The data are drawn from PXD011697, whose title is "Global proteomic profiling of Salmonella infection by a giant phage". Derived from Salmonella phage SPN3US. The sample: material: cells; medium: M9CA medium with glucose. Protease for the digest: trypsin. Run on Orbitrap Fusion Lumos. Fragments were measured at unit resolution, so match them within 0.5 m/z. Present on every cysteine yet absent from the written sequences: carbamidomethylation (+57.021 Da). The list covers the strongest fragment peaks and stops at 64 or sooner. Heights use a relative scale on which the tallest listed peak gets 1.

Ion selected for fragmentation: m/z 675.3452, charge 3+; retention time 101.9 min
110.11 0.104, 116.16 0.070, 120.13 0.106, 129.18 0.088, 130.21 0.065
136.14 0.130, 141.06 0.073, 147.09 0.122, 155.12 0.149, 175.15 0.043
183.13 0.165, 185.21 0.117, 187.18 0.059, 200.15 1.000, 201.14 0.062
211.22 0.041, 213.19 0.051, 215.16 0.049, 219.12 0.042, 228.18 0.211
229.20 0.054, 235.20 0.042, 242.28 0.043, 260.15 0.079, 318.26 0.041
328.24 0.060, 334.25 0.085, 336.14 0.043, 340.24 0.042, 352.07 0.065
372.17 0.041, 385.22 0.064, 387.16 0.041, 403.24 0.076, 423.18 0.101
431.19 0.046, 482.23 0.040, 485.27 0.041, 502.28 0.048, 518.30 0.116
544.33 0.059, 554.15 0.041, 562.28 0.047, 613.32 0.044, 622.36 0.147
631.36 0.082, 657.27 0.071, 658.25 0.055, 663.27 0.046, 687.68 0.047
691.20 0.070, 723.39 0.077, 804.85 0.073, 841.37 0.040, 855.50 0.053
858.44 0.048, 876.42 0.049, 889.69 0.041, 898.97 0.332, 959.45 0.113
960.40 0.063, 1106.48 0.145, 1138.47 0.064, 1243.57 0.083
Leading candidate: NISTYAMHFTNLLDE[Methyl]LK - fairly high, 90%
Chemical formula: C91H142N22O28S
Calculated mass: 2023.0085 Da
Share of listed intensity explained: 58%
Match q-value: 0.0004
Protein: Uncharacterized protein (SPN3US_0022, G5DEB5)
Location: 55-71
Explained peaks: y_1 +K at 147.09 | y_2 +L at 260.15 | y_3 +E[Methyl] at 403.24 | y_4 +D at 518.30 | y_5 +L at 631.36 | y_7 +NL at 858.44 | y_8 +T at 959.45 | y_9 +F at 1106.48 | y_10 +H at 1243.57 | y_10^2 at 622.36 | y_12^2 +AM at 723.39 | y_13^2 +Y at 804.85 | y_14^2 +T at 855.50 | y_15^2 +S at 898.97 | b_2 +NI at 228.18 | y_1-18 at 129.18 | y_3-18 at 385.22 | b_5-17 at 562.28 | a_2 at 200.15 | H immonium at 110.11 | F immonium at 120.13 | Y immonium at 136.14 | y_8+i at 960.40